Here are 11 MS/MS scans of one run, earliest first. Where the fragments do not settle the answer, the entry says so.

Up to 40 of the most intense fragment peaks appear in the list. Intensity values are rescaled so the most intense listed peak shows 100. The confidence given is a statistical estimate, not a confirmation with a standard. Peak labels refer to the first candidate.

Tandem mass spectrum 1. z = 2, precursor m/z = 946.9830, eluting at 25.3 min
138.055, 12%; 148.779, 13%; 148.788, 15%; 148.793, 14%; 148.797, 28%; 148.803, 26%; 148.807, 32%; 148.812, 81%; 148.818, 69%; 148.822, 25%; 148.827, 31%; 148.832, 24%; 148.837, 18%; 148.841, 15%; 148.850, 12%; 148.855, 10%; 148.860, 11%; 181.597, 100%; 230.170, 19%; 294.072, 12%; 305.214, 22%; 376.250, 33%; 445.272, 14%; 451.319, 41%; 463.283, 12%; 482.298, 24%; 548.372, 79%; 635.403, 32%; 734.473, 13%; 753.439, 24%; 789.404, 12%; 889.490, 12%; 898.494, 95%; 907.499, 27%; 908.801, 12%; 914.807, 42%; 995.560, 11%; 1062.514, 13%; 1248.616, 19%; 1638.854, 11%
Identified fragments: 305.214: intact tag, 376.250: b1, 445.272: b2-H2O, 451.319: y1, 463.283: b2, 548.372: y2, 635.403: y3, 734.473: y4, 789.404: b6-H3PO4
Top candidate: (+304.21)-ASS(+79.97)EGAQGSVSPK(+304.21)
Probability: 0.90
Other possibilities: (+304.21)-AS(+79.97)SEGAQGSVSPK(+304.21) [0.05]

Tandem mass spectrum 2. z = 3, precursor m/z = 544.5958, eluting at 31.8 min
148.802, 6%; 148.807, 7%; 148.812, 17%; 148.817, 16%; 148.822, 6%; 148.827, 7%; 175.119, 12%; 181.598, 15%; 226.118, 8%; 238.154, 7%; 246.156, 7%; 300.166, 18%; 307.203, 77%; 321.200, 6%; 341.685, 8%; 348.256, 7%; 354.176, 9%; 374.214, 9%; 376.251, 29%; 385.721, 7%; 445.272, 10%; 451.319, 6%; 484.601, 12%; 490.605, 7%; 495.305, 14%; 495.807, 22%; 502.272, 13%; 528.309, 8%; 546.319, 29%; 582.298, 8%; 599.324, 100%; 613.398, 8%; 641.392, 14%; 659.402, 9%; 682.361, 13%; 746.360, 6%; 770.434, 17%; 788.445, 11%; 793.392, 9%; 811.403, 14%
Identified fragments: 175.119: y1, 226.118: PQ internal, 246.156: y2, 300.166: y5++, 348.256: a1, 354.176: PQQ internal, 374.214: y3, 376.251: b1, 445.272: b2-H3PO4, 502.272: y4, 546.319: b3-H3PO4, 582.298: y5-NH3, 599.324: y5, 659.402: b4-H3PO4, 682.361: y6-CH4SO, 746.360: y6, 788.445: b5-H3PO4, 811.403: y7-CH4SO
Top candidate: (+304.21)-AS(+79.97)TIEM(+15.99)PQQAR
Probability: 0.75
Other possibilities: (+304.21)-AST(+79.97)IEM(+15.99)PQQAR [0.25]

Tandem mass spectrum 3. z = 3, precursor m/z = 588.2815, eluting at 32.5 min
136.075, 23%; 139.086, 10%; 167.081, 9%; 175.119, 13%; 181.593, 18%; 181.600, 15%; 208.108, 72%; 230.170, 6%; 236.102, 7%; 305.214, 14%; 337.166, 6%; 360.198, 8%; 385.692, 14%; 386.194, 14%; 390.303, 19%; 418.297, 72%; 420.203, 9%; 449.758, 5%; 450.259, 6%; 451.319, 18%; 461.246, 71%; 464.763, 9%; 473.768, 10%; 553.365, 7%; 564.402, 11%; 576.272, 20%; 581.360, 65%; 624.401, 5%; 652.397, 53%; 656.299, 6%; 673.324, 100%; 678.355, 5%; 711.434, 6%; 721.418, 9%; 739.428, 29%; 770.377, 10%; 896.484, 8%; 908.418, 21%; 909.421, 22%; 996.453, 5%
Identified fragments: 136.075: Imm-Y, 175.119: y1, 305.214: intact tag, 337.166: y6++, 360.198: y3, 385.692: y7++, 386.194: y7++ iso1, 390.303: a1, 418.297: b1, 420.203: y8-H3PO4++, 461.246: y4, 553.365: a2, 576.272: y5, 581.360: b2, 624.401: a3, 652.397: b3, 656.299: y6-NH3, 673.324: y6, 711.434: a4, 721.418: b4-H2O, 739.428: b4, 770.377: y7
Top candidate: (+304.21)-IYASSS(+79.97)PPDTGQR
Probability: 0.95

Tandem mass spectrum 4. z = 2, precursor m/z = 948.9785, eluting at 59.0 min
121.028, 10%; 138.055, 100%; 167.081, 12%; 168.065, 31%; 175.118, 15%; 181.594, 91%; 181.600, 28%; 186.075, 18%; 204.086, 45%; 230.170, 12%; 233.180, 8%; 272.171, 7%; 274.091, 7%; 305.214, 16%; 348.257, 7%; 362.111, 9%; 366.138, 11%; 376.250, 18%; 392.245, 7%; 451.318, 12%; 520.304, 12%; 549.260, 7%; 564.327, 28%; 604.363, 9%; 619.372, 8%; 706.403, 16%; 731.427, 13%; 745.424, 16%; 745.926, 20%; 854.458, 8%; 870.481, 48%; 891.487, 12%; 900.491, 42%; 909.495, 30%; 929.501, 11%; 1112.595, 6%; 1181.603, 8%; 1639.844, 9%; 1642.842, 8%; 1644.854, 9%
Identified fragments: 175.118: y1, 272.171: y2, 305.214: intact tag, 348.257: a1, 376.250: b1, 520.304: b3, 619.372: b4, 706.403: b5, 870.481: y7, 929.501: b8-H3PO4
Top candidate: (+304.21)-AGSVSPGS(+79.97)PPYLQPR
Probability: 0.98

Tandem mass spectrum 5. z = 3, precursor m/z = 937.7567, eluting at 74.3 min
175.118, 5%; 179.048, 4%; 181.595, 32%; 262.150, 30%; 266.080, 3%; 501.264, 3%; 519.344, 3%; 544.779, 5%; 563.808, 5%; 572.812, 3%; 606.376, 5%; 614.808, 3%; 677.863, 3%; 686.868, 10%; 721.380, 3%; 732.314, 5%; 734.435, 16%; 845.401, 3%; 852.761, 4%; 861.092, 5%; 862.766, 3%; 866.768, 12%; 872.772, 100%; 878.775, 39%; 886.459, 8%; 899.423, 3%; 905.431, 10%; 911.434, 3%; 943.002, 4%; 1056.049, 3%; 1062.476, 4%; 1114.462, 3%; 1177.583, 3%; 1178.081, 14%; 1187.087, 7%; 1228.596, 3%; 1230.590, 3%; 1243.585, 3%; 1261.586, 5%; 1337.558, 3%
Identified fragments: 175.118: y1, 262.150: y2, 572.812: b7-H3PO4++, 686.868: b9-H3PO4++, 732.314: y6, 845.401: y7, 1243.585: y11-H3PO4
Top candidate: (+304.21)-RMS(+79.97)REPTLDSIS(+79.97)ELPEEDSR
Probability: 0.30
Other possibilities: (+304.21)-RMS(+79.97)REPTLDS(+79.97)ISELPEEDSR [0.25]; (+304.21)-RMSREPT(+79.97)LDSIS(+79.97)ELPEEDSR [0.20]; (+304.21)-RMSREPT(+79.97)LDS(+79.97)ISELPEEDSR [0.15]

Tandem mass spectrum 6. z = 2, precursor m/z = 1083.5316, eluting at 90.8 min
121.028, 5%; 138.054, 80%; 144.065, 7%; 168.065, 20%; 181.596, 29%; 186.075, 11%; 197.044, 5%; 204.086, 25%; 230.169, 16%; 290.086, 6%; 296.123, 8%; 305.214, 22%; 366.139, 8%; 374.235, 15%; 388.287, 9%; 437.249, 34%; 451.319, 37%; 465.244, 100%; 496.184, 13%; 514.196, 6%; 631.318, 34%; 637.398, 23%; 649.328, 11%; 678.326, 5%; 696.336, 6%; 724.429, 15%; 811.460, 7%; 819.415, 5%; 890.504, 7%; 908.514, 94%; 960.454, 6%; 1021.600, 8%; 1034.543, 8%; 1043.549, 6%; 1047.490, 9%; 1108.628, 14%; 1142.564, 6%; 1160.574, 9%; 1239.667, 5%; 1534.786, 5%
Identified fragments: 305.214: intact tag, 437.249: a1, 451.319: y1, 465.244: b1, 631.318: b3-H2O, 637.398: y2, 649.328: b3, 724.429: y3, 811.460: y4, 890.504: y5-H2O, 908.514: y5, 960.454: b6-H3PO4, 1021.600: y6, 1034.543: p-H3PO4++, 1047.490: b7-H3PO4, 1108.628: y7, 1160.574: b8-H3PO4, 1239.667: y8
Top candidate: (+304.21)-C(+57.02)PSPT(+79.97)MSLPSSWK(+304.21)
Probability: 0.50
Other possibilities: (+304.21)-C(+57.02)PS(+79.97)PTMSLPSSWK(+304.21) [0.45]

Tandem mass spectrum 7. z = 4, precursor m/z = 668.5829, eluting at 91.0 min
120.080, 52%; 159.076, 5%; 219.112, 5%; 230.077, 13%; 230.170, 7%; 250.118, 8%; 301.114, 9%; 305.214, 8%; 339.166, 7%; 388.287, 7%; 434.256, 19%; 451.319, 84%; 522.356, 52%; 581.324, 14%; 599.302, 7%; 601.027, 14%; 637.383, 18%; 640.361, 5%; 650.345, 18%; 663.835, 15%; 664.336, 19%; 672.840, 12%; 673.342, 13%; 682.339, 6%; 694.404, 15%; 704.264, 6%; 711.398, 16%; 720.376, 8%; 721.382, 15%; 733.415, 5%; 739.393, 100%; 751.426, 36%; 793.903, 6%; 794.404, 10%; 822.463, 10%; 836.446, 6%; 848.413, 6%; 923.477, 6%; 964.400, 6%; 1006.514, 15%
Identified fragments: 120.080: Imm-F, 159.076: SA internal, 219.112: FA internal, 230.077: GGD internal, 301.114: AGGD internal, 305.214: intact tag, 434.256: b1, 451.319: y1, 522.356: y2, 581.324: b2, 599.302: PTGTLE internal, 637.383: y3, 640.361: a3, 650.345: b3-H2O, 694.404: y4, 711.398: a4, 721.382: b4-H2O, 733.415: y5-H2O, 739.393: b4, 751.426: y5, 822.463: y6, 836.446: b5, 923.477: b6, 1006.514: b7-H3PO4
Top candidate: (+304.21)-EFSAPST(+79.97)PTGTLEFAGGDAK(+304.21)
Probability: 0.75
Other possibilities: (+304.21)-EFSAPSTPTGT(+79.97)LEFAGGDAK(+304.21) [0.10]; (+304.21)-EFSAPSTPT(+79.97)GTLEFAGGDAK(+304.21) [0.10]

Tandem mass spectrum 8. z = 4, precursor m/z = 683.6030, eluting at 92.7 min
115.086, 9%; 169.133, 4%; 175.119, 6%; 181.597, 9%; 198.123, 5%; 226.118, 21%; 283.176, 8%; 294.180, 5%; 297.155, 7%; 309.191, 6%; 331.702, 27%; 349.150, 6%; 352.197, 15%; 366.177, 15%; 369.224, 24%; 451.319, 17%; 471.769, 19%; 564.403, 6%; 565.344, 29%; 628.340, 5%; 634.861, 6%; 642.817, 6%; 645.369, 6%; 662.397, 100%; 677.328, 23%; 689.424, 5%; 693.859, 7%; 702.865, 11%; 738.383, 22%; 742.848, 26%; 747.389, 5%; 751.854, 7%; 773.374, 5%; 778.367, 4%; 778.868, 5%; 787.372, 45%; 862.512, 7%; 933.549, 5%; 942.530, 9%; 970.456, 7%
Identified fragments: 175.119: y1, 198.123: PQ-CO internal, 226.118: PQ internal, 283.176: y5++, 294.180: PPV internal, 297.155: APQ internal, 331.702: y6++, 352.197: y3-NH3, 369.224: y3, 471.769: b6-H3PO4++, 565.344: y5, 642.817: b8++, 645.369: y6-NH3, 662.397: y6, 677.328: b9-H2O++, 689.424: b3, 702.865: b10-H3PO4++, 738.383: b11-H3PO4++, 742.848: b10-H2O++, 751.854: b10++, 778.367: b11-H2O++, 778.868: b11-H2O++ iso1, 787.372: b11++, 862.512: y8, 933.549: y9, 942.530: b6-H3PO4, 970.456: b15-NH3++
Top candidate: (+304.21)-VERPSS(+79.97)PFSMAPQASLPPVPPR
Probability: 0.80
Other possibilities: (+304.21)-VERPS(+79.97)SPFSMAPQASLPPVPPR [0.15]

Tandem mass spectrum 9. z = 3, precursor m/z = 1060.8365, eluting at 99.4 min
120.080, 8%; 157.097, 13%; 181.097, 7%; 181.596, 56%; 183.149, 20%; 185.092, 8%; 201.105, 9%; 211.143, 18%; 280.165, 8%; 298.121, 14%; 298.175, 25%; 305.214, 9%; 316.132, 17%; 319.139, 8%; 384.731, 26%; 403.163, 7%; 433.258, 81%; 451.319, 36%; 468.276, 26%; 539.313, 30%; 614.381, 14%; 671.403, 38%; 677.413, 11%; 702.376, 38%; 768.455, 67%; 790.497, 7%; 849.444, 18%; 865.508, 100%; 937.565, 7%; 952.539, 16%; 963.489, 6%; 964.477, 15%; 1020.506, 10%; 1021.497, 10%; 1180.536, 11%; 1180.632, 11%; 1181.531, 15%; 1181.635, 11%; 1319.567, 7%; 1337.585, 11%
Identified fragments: 120.080: Imm-F, 157.097: SP-CO internal, 183.149: PL-CO internal, 185.092: SP internal, 211.143: PL internal, 298.121: PMS-H2O internal, 305.214: intact tag, 316.132: PMS internal, 319.139: FNG internal, 384.731: y4++, 433.258: y5++, 451.319: y1, 468.276: b1, 539.313: b2, 614.381: y2, 671.403: y3, 702.376: b3, 768.455: y4, 849.444: b4, 865.508: y5, 952.539: y6, 963.489: b5, 1020.506: b6, 1180.536: b7, 1180.632: y8, 1181.531: b7 iso1, 1181.635: y8 iso1, 1337.585: b9-NH3
Top candidate: (+304.21)-YAYFNGC(+57.02)SSPTAPLS(+79.97)PMSPPGYK(+304.21)
Probability: 0.50
Other possibilities: (+304.21)-YAYFNGC(+57.02)SS(+79.97)PTAPLSPMSPPGYK(+304.21) [0.35]; (+304.21)-YAYFNGC(+57.02)S(+79.97)SPTAPLSPMSPPGYK(+304.21) [0.05]

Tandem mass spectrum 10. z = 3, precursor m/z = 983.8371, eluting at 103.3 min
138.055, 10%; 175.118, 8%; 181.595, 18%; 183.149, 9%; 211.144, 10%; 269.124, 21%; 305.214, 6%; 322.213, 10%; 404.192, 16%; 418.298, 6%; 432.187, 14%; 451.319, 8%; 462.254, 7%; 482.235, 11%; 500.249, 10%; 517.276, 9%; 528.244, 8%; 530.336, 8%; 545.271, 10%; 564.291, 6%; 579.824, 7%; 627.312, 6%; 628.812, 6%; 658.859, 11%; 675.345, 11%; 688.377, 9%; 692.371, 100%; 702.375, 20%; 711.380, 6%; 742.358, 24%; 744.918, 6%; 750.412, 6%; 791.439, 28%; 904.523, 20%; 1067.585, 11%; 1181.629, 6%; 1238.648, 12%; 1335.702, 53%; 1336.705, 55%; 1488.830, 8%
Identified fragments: 175.118: y1, 183.149: LP-CO internal, 211.144: LP internal, 269.124: PGN internal, 305.214: intact tag, 322.213: b3-H3PO4++, 432.187: PGNY internal, 462.254: b5-H2O++, 482.235: y4, 530.336: b2-H3PO4, 545.271: PGNYL internal, 564.291: b7++, 579.824: b8-H3PO4++, 628.812: b8++, 658.859: b10-H3PO4++, 675.345: y6-NH3, 692.371: y6, 702.375: b11-H3PO4++, 742.358: b11-H2O++, 791.439: y7, 904.523: y8, 1067.585: y9, 1181.629: y10, 1238.648: y11, 1335.702: y12, 1336.705: y12 iso1
Top candidate: (+304.21)-RS(+79.97)LLSGEETGSLPGNYLVPIYSGR
Probability: 0.90
Other possibilities: (+304.21)-RSLLS(+79.97)GEETGSLPGNYLVPIYSGR [0.05]

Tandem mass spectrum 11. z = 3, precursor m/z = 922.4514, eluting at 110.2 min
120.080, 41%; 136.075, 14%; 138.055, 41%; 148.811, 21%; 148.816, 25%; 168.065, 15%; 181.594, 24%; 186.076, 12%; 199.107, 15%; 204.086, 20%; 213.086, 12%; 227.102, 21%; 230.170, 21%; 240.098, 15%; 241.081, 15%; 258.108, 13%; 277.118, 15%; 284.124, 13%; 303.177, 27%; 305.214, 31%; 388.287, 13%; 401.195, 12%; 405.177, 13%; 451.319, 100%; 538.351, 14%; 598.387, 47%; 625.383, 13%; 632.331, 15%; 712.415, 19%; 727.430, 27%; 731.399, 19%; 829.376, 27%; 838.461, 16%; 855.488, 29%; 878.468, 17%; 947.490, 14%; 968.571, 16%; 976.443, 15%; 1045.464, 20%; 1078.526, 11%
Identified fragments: 120.080: Imm-F, 240.098: EQ-H2O internal, 258.108: EQ internal, 277.118: FE internal, 305.214: intact tag, 405.177: FEQ internal, 451.319: y1, 598.387: y2, 632.331: b4-H3PO4, 727.430: y3, 731.399: b5-H3PO4, 829.376: b5, 838.461: y4-NH3, 855.488: y4, 878.468: b6-H3PO4, 968.571: y5, 976.443: b6, 1045.464: b7-H2O
Top candidate: (+304.21)-GSS(+79.97)NVFSMFEQAQIQEFK(+304.21)
Probability: 0.60
Other possibilities: (+304.21)-GS(+79.97)SNVFSMFEQAQIQEFK(+304.21) [0.30]

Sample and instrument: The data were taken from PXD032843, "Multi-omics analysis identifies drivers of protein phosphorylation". Source organism: Mus musculus. The sample: strain: Collaborative Cross strains (mixed in multiplex); material: heart; treatment: fasted 6 hours; extract: Fe-NTA phosphopeptide enrichment; multiplexed samples: male and female mice of 58 Collaborative Cross strains plus pooled reference. Peptides were produced with trypsin as the protease. The fragments were produced by HCD.